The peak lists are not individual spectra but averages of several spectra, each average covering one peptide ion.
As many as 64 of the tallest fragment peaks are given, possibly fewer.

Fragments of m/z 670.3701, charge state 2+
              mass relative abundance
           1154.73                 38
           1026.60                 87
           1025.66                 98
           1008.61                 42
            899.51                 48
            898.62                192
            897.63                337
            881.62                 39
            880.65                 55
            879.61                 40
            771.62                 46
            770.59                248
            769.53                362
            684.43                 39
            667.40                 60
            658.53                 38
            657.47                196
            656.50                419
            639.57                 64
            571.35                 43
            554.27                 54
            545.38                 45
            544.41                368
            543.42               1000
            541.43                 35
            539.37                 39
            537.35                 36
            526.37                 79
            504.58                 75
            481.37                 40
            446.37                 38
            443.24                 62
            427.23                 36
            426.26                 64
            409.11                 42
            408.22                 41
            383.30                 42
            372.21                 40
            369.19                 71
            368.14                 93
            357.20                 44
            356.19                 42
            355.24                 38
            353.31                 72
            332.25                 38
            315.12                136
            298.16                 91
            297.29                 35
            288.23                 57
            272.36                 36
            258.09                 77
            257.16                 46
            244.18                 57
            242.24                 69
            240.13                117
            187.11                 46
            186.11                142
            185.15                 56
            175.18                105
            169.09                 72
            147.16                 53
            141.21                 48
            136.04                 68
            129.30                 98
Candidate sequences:
1) ANEQQLLPSAIR - 99%
Mods: none; Molecular formula: C57H98N18O19; Calculated monoisotopic mass: 1338.7256 Da; Bonds covered: 9 of 11; Residues whose order the peaks leave open: A1-N2, S9-A10
Fragment ions:
* 543.42 = y5
* 656.50 = y6
* 544.41 = y5 iso1
* 769.53 = y7
* 897.63 = y8
* 657.47 = y6 iso1
* 898.62 = y8 iso1
* 186.11 = b2
* 315.12 = b3
* 175.18 = y1
* 1025.66 = y9
* 298.16 = b3-NH3
* 526.37 = y5-NH3
* 169.09 = b2-NH3
* 426.26 = b4-NH3
* 443.24 = b4
* 667.40 = b6-NH3
* 288.23 = y2
* 880.65 = y8-NH3
* 554.27 = b5-NH3
* 571.35 = b5
* 1008.61 = y9-NH3
* 879.61 = y8-H2O
* 881.62 = y8-NH3 iso1
* 684.43 = b6
* 446.37 = y4
* 1154.73 = y10
* 297.29 = b3-H2O

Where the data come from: The sample under study is from Zea mays. Fragmentation method: HCD. Fragment masses are of low resolution, good to about 0.5 m/z.